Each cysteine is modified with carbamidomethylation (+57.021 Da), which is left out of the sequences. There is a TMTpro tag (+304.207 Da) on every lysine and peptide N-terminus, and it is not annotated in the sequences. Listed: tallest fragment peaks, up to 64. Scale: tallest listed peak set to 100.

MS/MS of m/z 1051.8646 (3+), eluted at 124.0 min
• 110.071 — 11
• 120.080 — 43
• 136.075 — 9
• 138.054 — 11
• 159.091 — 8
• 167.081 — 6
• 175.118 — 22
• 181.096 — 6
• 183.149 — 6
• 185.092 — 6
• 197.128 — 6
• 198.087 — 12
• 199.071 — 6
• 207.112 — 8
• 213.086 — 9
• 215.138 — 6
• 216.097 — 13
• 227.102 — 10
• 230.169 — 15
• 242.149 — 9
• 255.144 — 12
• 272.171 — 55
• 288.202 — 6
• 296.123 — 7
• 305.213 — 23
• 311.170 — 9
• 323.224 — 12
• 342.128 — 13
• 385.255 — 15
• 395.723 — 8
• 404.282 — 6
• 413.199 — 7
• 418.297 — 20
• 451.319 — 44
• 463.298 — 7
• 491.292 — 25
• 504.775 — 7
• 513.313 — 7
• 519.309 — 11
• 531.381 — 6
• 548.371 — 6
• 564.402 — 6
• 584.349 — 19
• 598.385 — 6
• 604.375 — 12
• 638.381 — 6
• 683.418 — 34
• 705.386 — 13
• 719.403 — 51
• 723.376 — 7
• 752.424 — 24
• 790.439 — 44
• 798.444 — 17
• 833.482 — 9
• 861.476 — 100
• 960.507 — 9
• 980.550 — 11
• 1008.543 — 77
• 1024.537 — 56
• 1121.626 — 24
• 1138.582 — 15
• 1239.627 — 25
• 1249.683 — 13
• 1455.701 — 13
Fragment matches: imm(F) at 120.080; imm(W) at 159.091; y1 at 175.118; internal QS-H2O at 198.087; internal QS at 216.097; internal PE at 227.102; internal LQ at 242.149; y2-NH3 at 255.144; y2 at 272.171; cleaved tag at 305.213; internal PED at 342.128; y3 at 385.255; a1 at 463.298; b1 at 491.292; y4 at 513.313; y5 at 584.349; b2 at 604.375; y6 at 683.418; b3 at 719.403; b4 at 790.439; y7 at 798.444; a5 at 833.482; b5 at 861.476; a6 at 980.550; b6 at 1008.543; y9 at 1024.537; b7 at 1121.626; y10 at 1138.582; y11 at 1239.627; b8 at 1249.683; y13 at 1455.701
Possible identities:
#1 WLDAAFLQSFSQSETNPEDVAQLPR (confidence 0.99)
Bond coverage: 19 of 24
From protein: Exostosin-like 1 (Extl1, Q9JKV7)
Location: 46-70
Protein's organism: Mus musculus
Precursor neutral mass: 3152.572 Da
Order not fixed by the main ion series: S9-Q12, S13-E14, P17-E18

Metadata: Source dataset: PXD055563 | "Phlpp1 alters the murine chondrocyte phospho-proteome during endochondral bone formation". The origin of the sample is Mus musculus. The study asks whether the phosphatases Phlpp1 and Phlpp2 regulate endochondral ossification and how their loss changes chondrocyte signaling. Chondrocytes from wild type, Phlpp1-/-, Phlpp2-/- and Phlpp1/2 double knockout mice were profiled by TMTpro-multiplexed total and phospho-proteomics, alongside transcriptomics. Proteins were digested with trypsin. Measurements were performed with Orbitrap Fusion Lumos as the instrument.